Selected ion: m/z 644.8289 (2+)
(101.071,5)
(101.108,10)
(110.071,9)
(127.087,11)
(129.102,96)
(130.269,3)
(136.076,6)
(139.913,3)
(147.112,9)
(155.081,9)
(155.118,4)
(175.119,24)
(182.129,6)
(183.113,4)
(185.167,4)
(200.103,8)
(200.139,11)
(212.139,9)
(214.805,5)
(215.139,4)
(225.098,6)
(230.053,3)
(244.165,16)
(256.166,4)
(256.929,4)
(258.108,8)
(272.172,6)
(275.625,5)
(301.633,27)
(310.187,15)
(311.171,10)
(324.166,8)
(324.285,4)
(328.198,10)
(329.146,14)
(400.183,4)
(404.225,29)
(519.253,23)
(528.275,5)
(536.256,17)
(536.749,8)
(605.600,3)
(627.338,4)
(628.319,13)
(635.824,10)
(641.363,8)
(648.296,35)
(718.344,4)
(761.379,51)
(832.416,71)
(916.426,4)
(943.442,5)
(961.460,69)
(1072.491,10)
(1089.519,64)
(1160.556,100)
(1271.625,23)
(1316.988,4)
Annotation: 175.12 -> y1; 404.23 -> y3; 519.25 -> y4; 648.30 -> y5; 761.38 -> y6; 832.42 -> y7; 961.46 -> y8; 1089.52 -> y9; 1160.56 -> y10; 200.14 -> b2; 328.20 -> b3; 528.28 -> b5; 641.36 -> b6; 943.44 -> y8-18; 1072.49 -> y9-17; 536.26 -> y9-18(2+); 536.75 -> y9-17(2+); 182.13 -> b2-18; 183.11 -> b2-17; 310.19 -> b3-18; 311.17 -> b3-17; 101.11 -> a1; 635.82 -> p-18(2+); 200.10 -> int. AQ; 258.11 -> int. QE; 329.15 -> int. AQE; 400.18 -> int. AQEA; 101.07 -> Imm-Q
Match: KAQEALEDQTR
Estimated confidence: 99%
Runners-up: none
Mods: none
Elemental formula: C52H89N17O21
Calculated mass: 1287.6419 Da
Mass error: +1.0 ppm
Intensity explained: 67%
Cleavages seen: 9 of 10
Measured neutral mass: 1287.643 Da

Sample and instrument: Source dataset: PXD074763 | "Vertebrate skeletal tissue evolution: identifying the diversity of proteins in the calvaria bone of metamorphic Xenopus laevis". Organism of origin: Xenopus laevis. Recorded for this sample: material: calvaria bone (frontoparietal); time: stage NF60 (metamorphic tadpole). Proteins were cut into peptides with trypsin. Instrument = Q Exactive HF-X. Charge deconvolution was applied to those fragments whose charge was readable.